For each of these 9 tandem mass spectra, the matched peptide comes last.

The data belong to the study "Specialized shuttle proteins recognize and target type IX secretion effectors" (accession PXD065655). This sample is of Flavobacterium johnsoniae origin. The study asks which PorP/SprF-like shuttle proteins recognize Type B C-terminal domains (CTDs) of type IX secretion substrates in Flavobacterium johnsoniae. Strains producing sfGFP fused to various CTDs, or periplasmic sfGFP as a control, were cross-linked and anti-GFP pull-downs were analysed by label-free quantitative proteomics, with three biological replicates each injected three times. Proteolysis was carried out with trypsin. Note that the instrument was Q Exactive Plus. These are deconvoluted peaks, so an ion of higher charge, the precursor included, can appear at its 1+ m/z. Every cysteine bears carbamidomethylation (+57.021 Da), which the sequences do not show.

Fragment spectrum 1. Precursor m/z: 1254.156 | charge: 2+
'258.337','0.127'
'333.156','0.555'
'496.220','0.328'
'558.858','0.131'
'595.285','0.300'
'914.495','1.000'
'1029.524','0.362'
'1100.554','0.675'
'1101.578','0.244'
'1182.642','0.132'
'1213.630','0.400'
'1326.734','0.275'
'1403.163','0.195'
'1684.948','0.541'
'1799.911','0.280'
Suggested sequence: GFQYVLDGSTLLLADGPNITADVK (prob. 90%)
Molecular formula: C113H179N27O37 | Explained intensity: 75% | Protein's organism: Flavobacterium johnsoniae | Observed mass: 2506.297 Da
Ions assigned: 914.495 = y9, 1029.524 = y10 +D, 1100.554 = y11 +A, 1213.630 = y12 +L, 1326.734 = y13 +L, 1799.911 = y18, 333.156 = b3 +GFQ, 496.220 = b4 +Y, 595.285 = b5 +V

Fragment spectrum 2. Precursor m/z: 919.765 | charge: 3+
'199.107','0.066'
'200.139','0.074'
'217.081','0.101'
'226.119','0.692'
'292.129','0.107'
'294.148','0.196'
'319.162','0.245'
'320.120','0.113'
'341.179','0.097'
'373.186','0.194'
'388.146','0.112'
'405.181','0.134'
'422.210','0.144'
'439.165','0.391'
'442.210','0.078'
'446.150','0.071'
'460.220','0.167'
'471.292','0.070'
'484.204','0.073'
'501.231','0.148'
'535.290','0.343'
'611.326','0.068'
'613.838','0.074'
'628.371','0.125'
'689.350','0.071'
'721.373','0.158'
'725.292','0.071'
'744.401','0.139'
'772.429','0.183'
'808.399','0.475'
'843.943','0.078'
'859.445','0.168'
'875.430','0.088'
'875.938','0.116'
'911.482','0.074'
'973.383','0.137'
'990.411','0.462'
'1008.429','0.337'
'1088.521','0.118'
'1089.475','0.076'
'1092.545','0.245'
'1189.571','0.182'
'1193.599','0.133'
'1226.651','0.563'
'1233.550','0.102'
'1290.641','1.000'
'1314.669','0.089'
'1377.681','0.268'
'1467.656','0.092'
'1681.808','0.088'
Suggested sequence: TDGNLGYDTAPQFSPTGNLSWLQM(+15.99)K (prob. 99%)
Molecular formula: C121H181N31O41S | Explained intensity: 71% | Protein's organism: Flavobacterium johnsoniae | Observed mass: 2756.273 Da
Ions assigned: 294.148 = y2 +M(+15.99)K, 422.210 = y3 +Q, 535.290 = y4 +L, 721.373 = y5 +W, 808.399 = y6 +S, 1092.545 = y9 +GNL, 1193.599 = y10 +T, 1290.641 = y11 +P, 1377.681 = y12 +S, 689.350 = y12++, 875.430 = y15++ +PQF, 217.081 = b2 +TD, 388.146 = b4 +GN, 501.231 = b5 +L, 1008.429 = b10, 1233.550 = b12 +PQ, 1467.656 = b14 +FS, 405.181 = y3-NH3, 471.292 = y4-CH4SO, 744.401 = y6-CH4SO, 1226.651 = y11-CH4SO, 484.204 = b5-NH3, 990.411 = b10-H2O, 199.107 = int(PT), 226.119 = int(PQ), 373.186 = int(PQF), 460.220 = int(PQFS), 875.938 = y15++ isotope

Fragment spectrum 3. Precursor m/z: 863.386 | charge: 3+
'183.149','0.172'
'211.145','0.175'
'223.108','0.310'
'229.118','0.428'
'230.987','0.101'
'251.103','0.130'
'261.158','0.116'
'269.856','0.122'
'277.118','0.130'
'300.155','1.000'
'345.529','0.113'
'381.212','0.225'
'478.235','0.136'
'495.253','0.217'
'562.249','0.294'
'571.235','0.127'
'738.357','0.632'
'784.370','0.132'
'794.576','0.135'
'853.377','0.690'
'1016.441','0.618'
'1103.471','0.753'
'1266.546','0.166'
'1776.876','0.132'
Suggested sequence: LDAIFEGLDSSSSYSYDGWNSFK (prob. 90%)
Molecular formula: C117H162N26O41 | Explained intensity: 79% | Protein's organism: Flavobacterium johnsoniae | Observed mass: 2587.136 Da
Ions assigned: 381.212 = y3 +SFK, 495.253 = y4 +N, 738.357 = y6 +GW, 853.377 = y7 +D, 1016.441 = y8 +Y, 1103.471 = y9 +S, 1266.546 = y10 +Y, 229.118 = b2 +LD, 300.155 = b3 +A, 478.235 = y4-NH3, 223.108 = int(SY-CO), 251.103 = int(SY), 261.158 = int(IF), 277.118 = int(FE)

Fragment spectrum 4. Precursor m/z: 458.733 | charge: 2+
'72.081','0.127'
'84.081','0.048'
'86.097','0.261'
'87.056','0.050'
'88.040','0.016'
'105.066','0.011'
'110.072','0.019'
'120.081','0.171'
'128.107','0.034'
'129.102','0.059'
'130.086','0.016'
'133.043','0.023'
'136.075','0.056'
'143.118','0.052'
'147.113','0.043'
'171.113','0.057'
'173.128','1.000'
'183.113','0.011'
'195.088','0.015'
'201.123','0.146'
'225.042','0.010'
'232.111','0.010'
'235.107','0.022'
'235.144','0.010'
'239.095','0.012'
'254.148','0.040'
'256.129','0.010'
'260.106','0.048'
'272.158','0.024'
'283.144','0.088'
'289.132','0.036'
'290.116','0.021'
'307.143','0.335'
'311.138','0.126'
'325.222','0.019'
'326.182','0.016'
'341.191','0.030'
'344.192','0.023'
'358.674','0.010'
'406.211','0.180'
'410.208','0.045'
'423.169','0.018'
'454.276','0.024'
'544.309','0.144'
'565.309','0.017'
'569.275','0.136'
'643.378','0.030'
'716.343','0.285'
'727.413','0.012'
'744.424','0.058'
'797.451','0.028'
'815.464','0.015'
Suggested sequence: SIFYVCK (prob. 99%)
Molecular formula: C43H65N9O11S | Explained intensity: 80% | Observed mass: 915.451 Da
Ions assigned: 147.113 = y1 +K, 307.143 = y2 +C, 406.211 = y3 +V, 569.275 = y4 +Y, 716.343 = y5 +F, 358.674 = y5++, 201.123 = b2 +SI, 129.102 = y1-H2O, 130.086 = y1-NH3, 289.132 = y2-H2O, 290.116 = y2-NH3, 183.113 = b2-H2O, 173.128 = a2, 232.111 = int(VC-CO), 260.106 = int(VC), 283.144 = int(FY-CO), 311.138 = int(FY), 410.208 = int(FYV), 423.169 = int(YVC), 72.081 = Imm-V, 84.081 = Imm-K-NH3, 86.097 = Imm-L/I, 120.081 = Imm-F, 133.043 = Imm-C(cam), 136.075 = Imm-Y

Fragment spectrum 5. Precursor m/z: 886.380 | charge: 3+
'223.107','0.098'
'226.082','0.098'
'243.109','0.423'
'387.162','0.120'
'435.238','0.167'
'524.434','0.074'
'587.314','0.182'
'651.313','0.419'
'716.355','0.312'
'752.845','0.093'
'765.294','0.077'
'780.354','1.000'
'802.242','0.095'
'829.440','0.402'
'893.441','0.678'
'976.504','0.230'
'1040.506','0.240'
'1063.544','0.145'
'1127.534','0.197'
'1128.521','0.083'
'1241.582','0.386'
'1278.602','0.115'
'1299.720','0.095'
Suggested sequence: NQGSSGTCWSYSTNSFLESEM(+15.99)IR (prob. 90%)
Molecular formula: C110H165N31O42S2 | Explained intensity: 87% | Protein's organism: Flavobacterium johnsoniae | Observed mass: 2656.118 Da
Ions assigned: 435.238 = y3 +M(+15.99)IR, 651.313 = y5 +SE, 780.354 = y6 +E, 893.441 = y7 +L, 1040.506 = y8 +F, 1127.534 = y9 +S, 1241.582 = y10 +N, 243.109 = b2 +NQ, 387.162 = b4 +GS, 587.314 = y5-CH4SO, 716.355 = y6-CH4SO, 829.440 = y7-CH4SO, 976.504 = y8-CH4SO, 1063.544 = y9-CH4SO, 226.082 = b2-NH3

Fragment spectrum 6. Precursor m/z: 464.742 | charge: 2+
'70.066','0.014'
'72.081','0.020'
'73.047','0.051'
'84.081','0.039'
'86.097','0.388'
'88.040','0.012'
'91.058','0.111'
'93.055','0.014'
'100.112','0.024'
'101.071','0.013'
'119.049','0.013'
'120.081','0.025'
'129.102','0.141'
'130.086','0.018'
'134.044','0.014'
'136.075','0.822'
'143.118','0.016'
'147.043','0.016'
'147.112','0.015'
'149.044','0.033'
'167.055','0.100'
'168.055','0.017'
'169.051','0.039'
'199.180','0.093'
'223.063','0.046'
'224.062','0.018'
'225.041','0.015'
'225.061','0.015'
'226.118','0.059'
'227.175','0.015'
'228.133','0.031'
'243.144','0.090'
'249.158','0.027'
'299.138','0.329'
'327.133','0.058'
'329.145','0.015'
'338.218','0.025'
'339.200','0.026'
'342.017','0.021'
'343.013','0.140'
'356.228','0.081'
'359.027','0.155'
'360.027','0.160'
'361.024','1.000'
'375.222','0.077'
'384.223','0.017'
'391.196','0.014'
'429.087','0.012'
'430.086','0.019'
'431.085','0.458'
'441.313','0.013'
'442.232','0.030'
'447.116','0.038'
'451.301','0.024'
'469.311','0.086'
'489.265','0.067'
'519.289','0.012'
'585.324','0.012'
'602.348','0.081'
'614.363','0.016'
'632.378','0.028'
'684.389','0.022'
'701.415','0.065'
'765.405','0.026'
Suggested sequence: YYINKLD (prob. 99%)
Molecular formula: C44H65N9O13 | Explained intensity: 39% | Observed mass: 927.469 Da
Ions assigned: 134.044 = y1 +D, 375.222 = y3 +KL, 489.265 = y4 +N, 602.348 = y5 +I, 765.405 = y6 +Y, 327.133 = b2 +YY, 585.324 = y5-NH3, 299.138 = a2, 356.228 = int(INK), 391.196 = int(YIN), 469.311 = int(INKL), 519.289 = int(YINK), 84.081 = Imm-K-NH3, 86.097 = Imm-L/I, 88.040 = Imm-D, 136.075 = Imm-Y

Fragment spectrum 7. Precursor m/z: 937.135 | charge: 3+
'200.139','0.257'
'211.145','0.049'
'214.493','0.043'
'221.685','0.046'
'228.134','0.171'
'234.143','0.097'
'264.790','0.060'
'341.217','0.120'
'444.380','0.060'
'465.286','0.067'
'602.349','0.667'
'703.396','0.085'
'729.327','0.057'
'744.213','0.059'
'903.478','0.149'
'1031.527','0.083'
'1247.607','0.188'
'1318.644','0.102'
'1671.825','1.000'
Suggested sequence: NIIASCSGLYLEAVASEQEATPGSTIK (prob. 90%)
Molecular formula: C120H197N31O44S | Explained intensity: 56% | Observed mass: 2808.383 Da
Ions assigned: 602.349 = y6, 703.396 = y7 +T, 903.478 = y9 +EA, 1031.527 = y10 +Q, 1247.607 = y12 +SE, 1318.644 = y13 +A, 228.134 = b2 +NI, 341.217 = b3 +I, 729.327 = b7-NH3, 200.139 = a2

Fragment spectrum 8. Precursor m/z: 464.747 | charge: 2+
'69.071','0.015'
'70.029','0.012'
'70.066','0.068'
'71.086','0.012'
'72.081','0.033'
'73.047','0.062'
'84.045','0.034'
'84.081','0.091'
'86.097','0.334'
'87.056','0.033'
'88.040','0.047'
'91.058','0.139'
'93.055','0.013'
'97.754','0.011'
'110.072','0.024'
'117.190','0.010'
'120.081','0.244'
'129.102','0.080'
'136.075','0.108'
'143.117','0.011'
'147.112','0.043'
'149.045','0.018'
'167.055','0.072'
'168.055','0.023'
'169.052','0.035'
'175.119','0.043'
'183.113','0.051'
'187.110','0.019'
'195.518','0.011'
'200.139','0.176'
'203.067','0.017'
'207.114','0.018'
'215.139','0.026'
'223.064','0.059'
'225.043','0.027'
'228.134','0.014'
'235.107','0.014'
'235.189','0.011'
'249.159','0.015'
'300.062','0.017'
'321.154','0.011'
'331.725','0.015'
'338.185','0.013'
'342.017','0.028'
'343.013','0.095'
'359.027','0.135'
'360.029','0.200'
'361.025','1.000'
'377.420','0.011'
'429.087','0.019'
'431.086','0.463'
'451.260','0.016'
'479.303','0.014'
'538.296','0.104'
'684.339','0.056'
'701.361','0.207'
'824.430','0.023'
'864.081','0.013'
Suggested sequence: NLYSLYR (prob. 99%)
Molecular formula: C43H65N11O12 | Explained intensity: 25% | Observed mass: 927.479 Da
Ions assigned: 175.119 = y1 +R, 338.185 = y2 +Y, 451.260 = y3 +L, 538.296 = y4 +S, 701.361 = y5 +Y, 228.134 = b2 +NL, 321.154 = y2-NH3, 684.339 = y5-NH3, 87.056 = a1, 200.139 = a2, 86.097 = Imm-L/I, 136.075 = Imm-Y

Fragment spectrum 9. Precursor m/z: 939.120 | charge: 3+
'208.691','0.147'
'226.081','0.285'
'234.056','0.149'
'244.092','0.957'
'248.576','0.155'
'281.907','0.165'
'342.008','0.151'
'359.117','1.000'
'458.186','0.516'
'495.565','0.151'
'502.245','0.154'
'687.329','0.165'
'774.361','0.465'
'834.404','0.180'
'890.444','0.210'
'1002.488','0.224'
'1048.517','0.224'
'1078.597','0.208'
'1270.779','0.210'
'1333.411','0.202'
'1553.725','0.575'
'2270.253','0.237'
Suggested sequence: NEDVYTNSLLLGNAFYNISHFGNGR (prob. 90%)
Molecular formula: C125H183N35O40 | Explained intensity: 62% | Observed mass: 2814.338 Da
Ions assigned: 687.329 = y6, 774.361 = y7 +S, 1553.725 = y14, 890.444 = y16++ +LL, 244.092 = b2 +NE, 359.117 = b3 +D, 458.186 = b4 +V, 226.081 = b2-H2O